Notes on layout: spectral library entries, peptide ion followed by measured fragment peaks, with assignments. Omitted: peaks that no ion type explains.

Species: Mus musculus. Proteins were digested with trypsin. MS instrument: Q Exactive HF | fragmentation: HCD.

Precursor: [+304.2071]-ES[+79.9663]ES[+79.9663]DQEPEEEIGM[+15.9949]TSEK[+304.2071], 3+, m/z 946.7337
305.215 : 345 [whole tag]
306.112 : 61 [GM[+15.9949]T internal]
338.135 : 71 [EPE-H2O internal]
356.146 : 493 [EPE internal]
370.125 : 66 [EEE-H2O internal]
388.135 : 79 [EEE internal]
434.258 : 293 [b1]
449.237 : 72 [y5-H2O++]
451.321 : 1000 [y1]
485.188 : 447 [EPEE internal]
503.279 : 89 [b2-H3PO4]
562.352 : 95 [y2-H2O]
580.363 : 402 [y2]
598.270 : 52 [PEEEI internal]
632.321 : 137 [b3-H3PO4]
649.386 : 60 [y3-H2O]
667.396 : 626 [y3]
768.444 : 407 [y4]
851.477 : 71 [y5-CH4SO]
908.502 : 372 [y6-CH4SO]
914.345 : 104 [b5-H3PO4]
972.500 : 209 [y6]
1021.582 : 59 [y7-CH4SO]
1042.404 : 75 [b6-H3PO4]
1171.449 : 359 [b7-H3PO4]
Confidence: 0.99

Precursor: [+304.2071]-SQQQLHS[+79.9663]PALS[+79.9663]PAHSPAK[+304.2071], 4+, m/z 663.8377
169.097 : 70 [PA internal]
207.088 : 133 [HS-H2O internal]
225.098 : 272 [HS internal]
305.065 : 58 [HS[+79.9663] internal]
305.215 : 170 [whole tag]
392.246 : 235 [b1]
413.249 : 154 [y5-H2O++]
451.320 : 676 [y1]
513.787 : 133 [b6++]
520.306 : 213 [b2]
522.358 : 277 [y2]
548.297 : 369 [b7-H3PO4++]
596.825 : 91 [b8-H3PO4++]
597.285 : 56 [b7++]
619.411 : 1000 [y3]
632.343 : 132 [b9-H3PO4++]
648.364 : 329 [b3]
681.330 : 98 [b9++]
681.398 : 65 [y11-H3PO4++]
706.443 : 459 [y4]
772.382 : 115 [b11-H3PO4++]
776.423 : 563 [b4]
843.501 : 54 [y5]
861.513 : 89 [a5]
889.507 : 335 [b5]
1026.567 : 53 [b6]
1095.586 : 54 [b7-H3PO4]
Confidence: 0.99

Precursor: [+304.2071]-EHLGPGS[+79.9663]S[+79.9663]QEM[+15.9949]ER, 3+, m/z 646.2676
158.093 : 100 [y1-NH3]
175.119 : 333 [y1]
212.103 : 76 [GPG internal]
286.162 : 403 [b2++]
305.215 : 123 [whole tag]
371.215 : 230 [b4++]
387.199 : 78 [y3-CH4SO]
406.263 : 118 [a1]
434.258 : 978 [b1]
516.242 : 91 [y4-CH4SO]
543.321 : 345 [a2]
571.317 : 1000 [b2]
656.405 : 95 [a3]
684.400 : 129 [b3]
708.299 : 85 [y5]
741.423 : 163 [b4]
Confidence: 0.99

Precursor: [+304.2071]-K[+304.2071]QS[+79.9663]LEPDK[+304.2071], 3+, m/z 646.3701
305.215 : 465 [whole tag]
369.262 : 221 [b1++]
433.292 : 121 [b2++]
451.321 : 1000 [y1]
467.803 : 179 [b3-H3PO4++]
524.345 : 182 [b4-H3PO4++]
566.348 : 141 [y2]
588.866 : 263 [b5-H3PO4++]
613.711 : 130 [p-H3PO4+++]
663.401 : 997 [y3]
694.906 : 54 [b7-H3PO4++]
737.518 : 163 [b1]
774.433 : 144 [y4-H2O]
792.443 : 89 [y4]
865.574 : 52 [b2]
905.528 : 87 [y5]
974.548 : 90 [y6-H3PO4]
1176.722 : 105 [b5-H3PO4]
Confidence: 0.99

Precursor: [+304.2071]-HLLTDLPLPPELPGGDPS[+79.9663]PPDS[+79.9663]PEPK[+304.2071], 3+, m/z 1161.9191
155.082 : 55 [PG internal]
183.150 : 53 [LP-CO internal]
195.113 : 140 [PP internal]
211.145 : 58 [LP internal]
227.103 : 135 [PE internal]
278.183 : 70 [b2++]
305.215 : 173 [whole tag]
324.156 : 290 [PPE internal]
327.130 : 201 [PGGD internal]
340.187 : 51 [PEL internal]
414.280 : 128 [a1]
433.756 : 65 [b5-H2O++]
437.240 : 187 [LPPE internal]
442.274 : 365 [b1]
442.762 : 401 [b5++]
451.320 : 325 [y1]
527.363 : 50 [a2]
548.374 : 1000 [y2]
555.358 : 295 [b2]
576.816 : 221 [y8-H3PO4++]
668.442 : 199 [b3]
774.469 : 332 [y4]
843.490 : 139 [y5-H3PO4]
866.506 : 72 [b5-H2O]
884.518 : 522 [b5]
958.518 : 76 [y6-H3PO4]
997.602 : 328 [b6]
1055.571 : 132 [y7-H3PO4]
1094.656 : 85 [b7]
1152.623 : 113 [y8-H3PO4]
1207.740 : 158 [b8]
Confidence: 0.99